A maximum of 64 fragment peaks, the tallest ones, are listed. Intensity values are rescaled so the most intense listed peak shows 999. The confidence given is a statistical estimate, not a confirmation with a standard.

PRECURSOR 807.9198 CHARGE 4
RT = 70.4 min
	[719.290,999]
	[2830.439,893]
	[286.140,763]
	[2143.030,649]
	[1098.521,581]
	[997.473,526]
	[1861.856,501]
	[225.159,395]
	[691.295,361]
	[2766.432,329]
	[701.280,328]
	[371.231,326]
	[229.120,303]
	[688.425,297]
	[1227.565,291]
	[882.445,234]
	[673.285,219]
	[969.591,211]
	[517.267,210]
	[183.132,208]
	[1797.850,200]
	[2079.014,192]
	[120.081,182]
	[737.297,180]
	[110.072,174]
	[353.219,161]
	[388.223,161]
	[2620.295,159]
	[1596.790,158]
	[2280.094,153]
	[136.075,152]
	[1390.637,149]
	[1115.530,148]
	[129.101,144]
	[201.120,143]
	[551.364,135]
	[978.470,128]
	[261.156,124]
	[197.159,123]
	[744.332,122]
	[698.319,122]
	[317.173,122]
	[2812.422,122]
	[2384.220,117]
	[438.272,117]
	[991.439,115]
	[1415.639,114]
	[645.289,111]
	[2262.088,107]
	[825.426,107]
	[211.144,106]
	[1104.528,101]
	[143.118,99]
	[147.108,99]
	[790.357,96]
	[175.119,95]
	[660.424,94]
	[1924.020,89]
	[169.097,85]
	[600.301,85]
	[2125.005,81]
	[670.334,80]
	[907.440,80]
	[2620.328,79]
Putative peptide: LDGLPIINLHPALPGAFDGTTHAIEM[Oxidation]AWNK
Assignment confidence: very likely
Modified residues: oxidation on M26
Calculated mass: 3227.6438 Da
Explained intensity: 39%
Bonds covered: 11 of 29
Order taken from the database: L1-D2, P5-I6, I7-L9, P11-L13, P14-T21, I24-W28, N29-K30
Fragment annotation:
	[719.290,999] [unknown]
	[2830.439,893] [y26]
	[286.140,763] [b3]
	[2143.030,649] [y20]
	[1098.521,581] [unknown]
	[997.473,526] [unknown]
	[1861.856,501] [y17]
	[225.159,395] [unknown]
	[691.295,361] [unknown]
	[2766.432,329] [y26-64]
	[701.280,328] [unknown]
	[371.231,326] [unknown]
	[229.120,303] [b2]
	[688.425,297] [unknown]
	[1227.565,291] [unknown]
	[882.445,234] [unknown]
	[673.285,219] [unknown]
	[969.591,211] [unknown]
	[517.267,210] [unknown]
	[183.132,208] [unknown]
	[1797.850,200] [y17-64]
	[2079.014,192] [unknown]
	[120.081,182] [imm. F]
	[737.297,180] [unknown]
	[110.072,174] [imm. H]
	[353.219,161] [unknown]
	[388.223,161] [unknown]
	[2620.295,159] [y24]
	[1596.790,158] [unknown]
	[2280.094,153] [y21]
	[136.075,152] [unknown]
	[1390.637,149] [unknown]
	[1115.530,148] [y9]
	[129.101,144] [y1-18]
	[201.120,143] [a2]
	[551.364,135] [unknown]
	[978.470,128] [y8]
	[261.156,124] [y2]
	[197.159,123] [unknown]
	[744.332,122] [unknown]
	[698.319,122] [unknown]
	[317.173,122] [unknown]
	[2812.422,122] [y26-18]
	[2384.220,117] [unknown]
	[438.272,117] [internal-PIIN]
	[991.439,115] [unknown]
	[1415.639,114] [unknown]
	[645.289,111] [unknown]
	[2262.088,107] [y21-18]
	[825.426,107] [unknown]
	[211.144,106] [unknown]
	[1104.528,101] [unknown]
	[143.118,99] [unknown]
	[147.108,99] [unknown]
	[790.357,96] [unknown]
	[175.119,95] [unknown]
	[660.424,94] [unknown]
	[1924.020,89] [unknown]
	[169.097,85] [unknown]
	[600.301,85] [unknown]
	[2125.005,81] [y20-18]
	[670.334,80] [unknown]
	[907.440,80] [y7]
	[2620.328,79] [unknown]

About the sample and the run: Digestion of the proteins employed trypsin.